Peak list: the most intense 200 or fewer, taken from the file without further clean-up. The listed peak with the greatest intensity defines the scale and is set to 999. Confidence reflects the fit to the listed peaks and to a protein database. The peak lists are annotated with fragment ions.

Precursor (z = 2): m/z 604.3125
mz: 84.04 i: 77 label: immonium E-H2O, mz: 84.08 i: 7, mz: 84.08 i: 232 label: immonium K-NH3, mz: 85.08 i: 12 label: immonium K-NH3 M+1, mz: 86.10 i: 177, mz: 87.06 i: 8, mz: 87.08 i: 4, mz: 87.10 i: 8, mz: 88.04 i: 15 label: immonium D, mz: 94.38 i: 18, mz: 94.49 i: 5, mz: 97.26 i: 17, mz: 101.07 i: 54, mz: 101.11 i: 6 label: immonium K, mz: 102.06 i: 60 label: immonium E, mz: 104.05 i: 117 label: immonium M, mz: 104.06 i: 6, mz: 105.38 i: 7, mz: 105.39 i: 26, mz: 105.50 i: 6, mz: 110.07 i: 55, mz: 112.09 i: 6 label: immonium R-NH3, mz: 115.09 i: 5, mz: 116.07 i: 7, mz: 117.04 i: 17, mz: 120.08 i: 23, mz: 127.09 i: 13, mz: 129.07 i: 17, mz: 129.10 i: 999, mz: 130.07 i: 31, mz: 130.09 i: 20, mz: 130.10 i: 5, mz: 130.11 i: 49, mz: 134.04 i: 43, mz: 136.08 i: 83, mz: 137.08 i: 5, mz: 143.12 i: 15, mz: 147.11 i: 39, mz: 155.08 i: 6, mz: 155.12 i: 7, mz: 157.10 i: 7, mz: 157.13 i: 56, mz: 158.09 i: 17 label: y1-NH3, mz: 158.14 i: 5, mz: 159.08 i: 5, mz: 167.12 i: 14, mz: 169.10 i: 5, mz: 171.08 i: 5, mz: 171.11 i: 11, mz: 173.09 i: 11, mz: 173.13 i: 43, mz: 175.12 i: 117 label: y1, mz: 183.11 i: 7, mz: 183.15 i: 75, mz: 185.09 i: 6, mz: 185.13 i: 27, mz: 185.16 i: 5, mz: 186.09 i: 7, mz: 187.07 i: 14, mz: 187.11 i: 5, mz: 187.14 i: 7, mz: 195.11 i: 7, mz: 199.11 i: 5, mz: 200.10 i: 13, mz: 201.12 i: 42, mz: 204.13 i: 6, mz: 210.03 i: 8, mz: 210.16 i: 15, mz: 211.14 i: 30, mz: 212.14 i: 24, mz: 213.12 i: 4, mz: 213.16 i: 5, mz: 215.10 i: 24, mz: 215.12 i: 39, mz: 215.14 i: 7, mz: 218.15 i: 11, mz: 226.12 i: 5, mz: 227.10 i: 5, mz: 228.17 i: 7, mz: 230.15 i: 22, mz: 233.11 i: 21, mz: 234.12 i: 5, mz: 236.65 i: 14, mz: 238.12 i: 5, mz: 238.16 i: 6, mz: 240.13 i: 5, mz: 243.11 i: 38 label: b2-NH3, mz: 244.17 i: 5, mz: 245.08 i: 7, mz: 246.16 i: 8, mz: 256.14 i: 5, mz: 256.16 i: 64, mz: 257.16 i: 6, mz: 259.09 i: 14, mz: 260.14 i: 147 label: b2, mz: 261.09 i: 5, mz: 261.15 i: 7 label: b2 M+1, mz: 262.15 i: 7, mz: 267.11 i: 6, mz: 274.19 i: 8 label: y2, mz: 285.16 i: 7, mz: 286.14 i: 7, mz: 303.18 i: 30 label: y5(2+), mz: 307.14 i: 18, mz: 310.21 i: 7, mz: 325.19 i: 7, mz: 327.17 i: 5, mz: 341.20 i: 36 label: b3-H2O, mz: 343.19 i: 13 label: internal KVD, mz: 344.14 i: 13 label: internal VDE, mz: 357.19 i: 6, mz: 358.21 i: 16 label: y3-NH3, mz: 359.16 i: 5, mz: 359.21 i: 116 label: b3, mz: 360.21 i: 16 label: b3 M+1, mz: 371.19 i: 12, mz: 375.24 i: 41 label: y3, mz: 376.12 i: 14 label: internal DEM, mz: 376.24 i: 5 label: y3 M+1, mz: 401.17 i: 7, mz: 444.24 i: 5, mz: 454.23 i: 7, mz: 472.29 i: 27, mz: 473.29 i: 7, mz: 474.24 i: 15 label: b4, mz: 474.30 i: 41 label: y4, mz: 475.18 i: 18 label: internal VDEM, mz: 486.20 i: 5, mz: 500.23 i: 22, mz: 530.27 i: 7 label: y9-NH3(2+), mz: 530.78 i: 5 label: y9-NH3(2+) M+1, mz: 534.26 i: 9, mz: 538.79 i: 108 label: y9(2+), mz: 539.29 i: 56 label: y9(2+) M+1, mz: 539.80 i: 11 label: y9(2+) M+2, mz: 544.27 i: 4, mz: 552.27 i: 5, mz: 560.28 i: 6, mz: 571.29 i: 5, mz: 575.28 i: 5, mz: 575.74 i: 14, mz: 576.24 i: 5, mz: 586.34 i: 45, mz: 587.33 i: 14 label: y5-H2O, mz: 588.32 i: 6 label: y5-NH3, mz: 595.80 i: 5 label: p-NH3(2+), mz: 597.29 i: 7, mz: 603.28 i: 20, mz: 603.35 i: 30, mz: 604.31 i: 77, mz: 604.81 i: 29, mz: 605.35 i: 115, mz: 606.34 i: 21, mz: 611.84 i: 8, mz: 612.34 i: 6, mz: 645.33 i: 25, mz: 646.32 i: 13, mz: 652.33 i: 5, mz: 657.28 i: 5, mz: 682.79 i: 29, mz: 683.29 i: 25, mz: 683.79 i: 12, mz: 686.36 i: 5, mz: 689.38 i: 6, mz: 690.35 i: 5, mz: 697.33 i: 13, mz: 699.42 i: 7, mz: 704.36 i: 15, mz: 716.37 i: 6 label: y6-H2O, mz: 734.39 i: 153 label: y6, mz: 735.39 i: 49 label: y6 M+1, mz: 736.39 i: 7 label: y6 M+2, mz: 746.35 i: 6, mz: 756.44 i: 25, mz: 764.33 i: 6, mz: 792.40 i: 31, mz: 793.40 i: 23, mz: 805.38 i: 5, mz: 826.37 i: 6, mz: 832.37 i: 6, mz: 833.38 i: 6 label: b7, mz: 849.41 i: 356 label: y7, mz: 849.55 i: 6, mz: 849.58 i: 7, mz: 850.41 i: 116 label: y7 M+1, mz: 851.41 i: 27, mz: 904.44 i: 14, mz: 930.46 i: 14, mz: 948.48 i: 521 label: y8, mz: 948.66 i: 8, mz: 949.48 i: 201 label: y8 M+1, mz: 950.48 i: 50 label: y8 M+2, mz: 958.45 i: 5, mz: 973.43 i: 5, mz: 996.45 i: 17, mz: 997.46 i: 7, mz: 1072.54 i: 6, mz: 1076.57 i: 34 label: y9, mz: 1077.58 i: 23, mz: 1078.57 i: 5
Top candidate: MKVDEMVTVR
Probability correct: 0.99
Runners-up: none close
PTMs: none
Formula: C50H90N14O16S2
Calculated monoisotopic mass: 1206.6101 Da
Explained intensity: 45%
Bond coverage: 9 of 9

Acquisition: The digest was prepared with trypsin. Note that fragmentation was by HCD.